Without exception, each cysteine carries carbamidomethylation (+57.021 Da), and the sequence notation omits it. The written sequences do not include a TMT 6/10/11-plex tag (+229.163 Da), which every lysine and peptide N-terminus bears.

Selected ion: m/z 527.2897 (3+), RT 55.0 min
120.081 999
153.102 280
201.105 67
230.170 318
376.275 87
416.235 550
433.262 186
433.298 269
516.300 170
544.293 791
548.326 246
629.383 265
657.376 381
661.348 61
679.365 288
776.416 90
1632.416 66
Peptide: ADQLFPMDGK (very strong)
Formula: C65[13C]8H116N14[15N]2O20S | Monoisotopic mass: 1578.8482 Da | Mass error: -0.6 ppm | Intensity explained: 88% | Backbone bonds with an ion: 8 of 9 | Source protein: BPTI/Kunitz domain-containing protein precursor (si:dkeyp-73b11.8, A0AB13A905) | Location: 81-90 | Residues the ladder does not order: A1-D2
Assigned peaks:
120.081 999 F immonium
153.102 280 ?
201.105 67 ?
230.170 318 cleaved tag
376.275 87 y1
416.235 550 b2
433.262 186 ?
433.298 269 y2
516.300 170 a3
544.293 791 b3
548.326 246 y3
629.383 265 a4
657.376 381 b4
661.348 61 y4-H2O
679.365 288 y4
776.416 90 y5
1632.416 66 ?

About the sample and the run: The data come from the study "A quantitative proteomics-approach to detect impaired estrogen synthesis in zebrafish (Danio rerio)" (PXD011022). The material is from Danio rerio. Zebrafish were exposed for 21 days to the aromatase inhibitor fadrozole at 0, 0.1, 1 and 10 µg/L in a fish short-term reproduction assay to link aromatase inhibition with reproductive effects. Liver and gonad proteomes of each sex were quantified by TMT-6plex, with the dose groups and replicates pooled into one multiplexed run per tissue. The sample: material: liver; time: 21 days exposure. Peptides were generated by digestion with trypsin. Instrument: Q Exactive.